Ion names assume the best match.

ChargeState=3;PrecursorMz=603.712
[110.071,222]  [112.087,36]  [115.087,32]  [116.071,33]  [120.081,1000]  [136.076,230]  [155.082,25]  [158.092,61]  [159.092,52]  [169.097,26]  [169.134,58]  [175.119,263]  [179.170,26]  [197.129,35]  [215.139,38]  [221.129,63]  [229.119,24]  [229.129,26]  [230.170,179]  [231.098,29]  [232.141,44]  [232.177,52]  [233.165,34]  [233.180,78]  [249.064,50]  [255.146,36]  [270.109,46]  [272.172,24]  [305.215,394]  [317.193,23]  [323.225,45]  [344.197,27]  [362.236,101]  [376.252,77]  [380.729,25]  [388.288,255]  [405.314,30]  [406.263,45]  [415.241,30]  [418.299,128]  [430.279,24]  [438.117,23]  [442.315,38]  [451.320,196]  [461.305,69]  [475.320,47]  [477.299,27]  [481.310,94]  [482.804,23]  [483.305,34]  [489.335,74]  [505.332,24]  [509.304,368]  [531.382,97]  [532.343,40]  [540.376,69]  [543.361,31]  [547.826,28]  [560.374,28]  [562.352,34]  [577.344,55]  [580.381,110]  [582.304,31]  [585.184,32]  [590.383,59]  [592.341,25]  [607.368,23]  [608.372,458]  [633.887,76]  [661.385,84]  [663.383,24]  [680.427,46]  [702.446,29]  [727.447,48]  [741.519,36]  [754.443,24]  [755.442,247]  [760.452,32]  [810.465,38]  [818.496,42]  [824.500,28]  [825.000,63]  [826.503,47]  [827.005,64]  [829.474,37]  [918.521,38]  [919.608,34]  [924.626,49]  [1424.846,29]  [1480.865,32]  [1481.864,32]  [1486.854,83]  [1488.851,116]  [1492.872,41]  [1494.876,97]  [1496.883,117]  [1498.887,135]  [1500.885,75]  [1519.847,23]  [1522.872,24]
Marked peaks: 175.119: y1; 317.193: y3; 430.279: y4; 543.361: y5; 702.446: y9 2+; 406.263: b1; 592.341: b2; 577.344: b4 2+; 633.887: b5 2+; 158.092: y1-NH3; 229.129: y2-NH3; 112.087: imm. R-NH3; 159.092: imm. W; 305.215: cleaved tag
Sequences that fit: {"[TMTpro]-TWEK[TMTpro]LLLAAR": 0.90}
Modified residues: a TMTpro tag on the N-terminus and a TMTpro tag on K4
Formula: C72[13C]14H143N17[15N]4O20
Monoisotopic mass: 1808.1169 Da
Intensity explained: 14%
Bonds covered: 7 of 9

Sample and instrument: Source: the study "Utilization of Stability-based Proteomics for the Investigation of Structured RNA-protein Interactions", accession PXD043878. The sample originates from Homo sapiens. The sample: strain: LNCaP; material: nuclear lysate. Proteins were subjected to digestion with trypsin. MS instrument: Orbitrap Exploris 480 | fragmentation: HCD.